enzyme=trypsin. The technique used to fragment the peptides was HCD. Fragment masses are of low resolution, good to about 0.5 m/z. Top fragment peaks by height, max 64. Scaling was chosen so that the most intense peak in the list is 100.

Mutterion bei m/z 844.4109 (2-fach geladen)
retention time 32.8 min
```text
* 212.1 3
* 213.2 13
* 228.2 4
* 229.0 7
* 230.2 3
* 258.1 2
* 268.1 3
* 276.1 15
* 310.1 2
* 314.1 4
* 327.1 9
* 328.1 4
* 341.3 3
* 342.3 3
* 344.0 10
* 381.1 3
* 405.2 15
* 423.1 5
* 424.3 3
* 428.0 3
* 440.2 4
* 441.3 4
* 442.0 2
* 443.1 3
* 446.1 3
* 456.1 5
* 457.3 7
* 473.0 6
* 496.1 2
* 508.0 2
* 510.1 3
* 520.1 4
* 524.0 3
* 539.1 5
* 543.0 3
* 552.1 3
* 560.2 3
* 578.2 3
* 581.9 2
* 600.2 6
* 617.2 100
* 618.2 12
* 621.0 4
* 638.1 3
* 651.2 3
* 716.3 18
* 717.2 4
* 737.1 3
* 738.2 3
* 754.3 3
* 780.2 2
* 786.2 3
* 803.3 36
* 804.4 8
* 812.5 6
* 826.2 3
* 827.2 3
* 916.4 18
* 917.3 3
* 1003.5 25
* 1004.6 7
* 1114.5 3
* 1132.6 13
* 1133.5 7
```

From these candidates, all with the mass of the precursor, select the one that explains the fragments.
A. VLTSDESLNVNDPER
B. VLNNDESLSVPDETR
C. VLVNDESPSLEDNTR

The peptide is VLNNDESLSVPDETR (B).

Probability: 99%
Fragment matches:
| m/z | ion |
|---|---|
| 213.2 | b2 |
| 258.1 | y2-18 |
| 276.1 | y2 |
| 310.1 | b3-17 |
| 327.1 | b3 |
| 405.2 | y3 |
| 423.1 | b4-18 |
| 441.3 | b4 |
| 617.2 | y5 |
| 618.2 | y5 M+1 |
| 716.3 | y6 |
| 717.2 | y6 M+1 |
| 754.3 | b7-18 |
| 803.3 | y7 |
| 804.4 | y7 M+1 |
| 916.4 | y8 |
| 917.3 | y8 M+1 |
| 1003.5 | y9 |
| 1004.6 | y9 M+1 |
| 1114.5 | y10-18 |
| 1132.6 | y10 |
| 1133.5 | y10 M+1 |